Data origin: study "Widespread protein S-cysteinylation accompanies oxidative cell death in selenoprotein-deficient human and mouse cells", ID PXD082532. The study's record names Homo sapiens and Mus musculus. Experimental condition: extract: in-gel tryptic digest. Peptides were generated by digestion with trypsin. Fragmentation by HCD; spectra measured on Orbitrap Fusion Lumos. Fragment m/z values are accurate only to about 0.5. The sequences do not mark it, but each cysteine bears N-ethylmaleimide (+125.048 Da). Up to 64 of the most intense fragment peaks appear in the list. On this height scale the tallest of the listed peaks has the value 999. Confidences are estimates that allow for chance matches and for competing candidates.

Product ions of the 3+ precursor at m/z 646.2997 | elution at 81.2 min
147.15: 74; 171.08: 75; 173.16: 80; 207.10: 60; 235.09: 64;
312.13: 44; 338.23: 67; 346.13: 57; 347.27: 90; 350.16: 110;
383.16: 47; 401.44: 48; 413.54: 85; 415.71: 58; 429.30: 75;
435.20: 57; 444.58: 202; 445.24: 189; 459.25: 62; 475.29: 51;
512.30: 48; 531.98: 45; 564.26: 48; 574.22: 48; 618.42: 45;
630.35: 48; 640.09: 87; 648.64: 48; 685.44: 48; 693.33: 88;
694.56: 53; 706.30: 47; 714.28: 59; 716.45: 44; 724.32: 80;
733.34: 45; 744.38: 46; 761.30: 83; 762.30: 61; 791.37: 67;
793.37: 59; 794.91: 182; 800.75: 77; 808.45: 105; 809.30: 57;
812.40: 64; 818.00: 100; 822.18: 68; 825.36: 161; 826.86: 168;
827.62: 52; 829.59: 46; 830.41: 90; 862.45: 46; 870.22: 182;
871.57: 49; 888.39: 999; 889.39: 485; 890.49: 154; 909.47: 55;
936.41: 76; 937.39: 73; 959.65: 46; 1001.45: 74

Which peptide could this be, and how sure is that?
YADLTEDQLPSCESLK, probability 99%

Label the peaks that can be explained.
y7 = 888.39 | y7 13C = 889.39 | b4-H2O = 445.24 | b3 = 350.16 | b7 = 808.45 | y3 = 347.27 | b14-H2O 2+ = 830.41 | b6 = 693.33 | b8 = 936.41 | y1 = 147.15 | y8 = 1001.45 | y6 = 791.37 | b2 = 235.09 | y4-NH3 = 459.25 | a2 = 207.10 | b7 13C = 809.30 | b5 = 564.26

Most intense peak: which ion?
m/z 888.39, ion y7, the last 7 residues (PSCESLK), charge 1+.

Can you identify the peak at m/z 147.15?
Peak at m/z 147.15, assigned y1: the last residue (K), charge 1+.

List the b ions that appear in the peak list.
b2, b3, b5, b6, b7 and b8.

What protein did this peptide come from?
Phosphoglycerate mutase 1 (PGAM1, P18669, Homo sapiens), residues 142 to 157 (not unique: other genes encoding it, 1).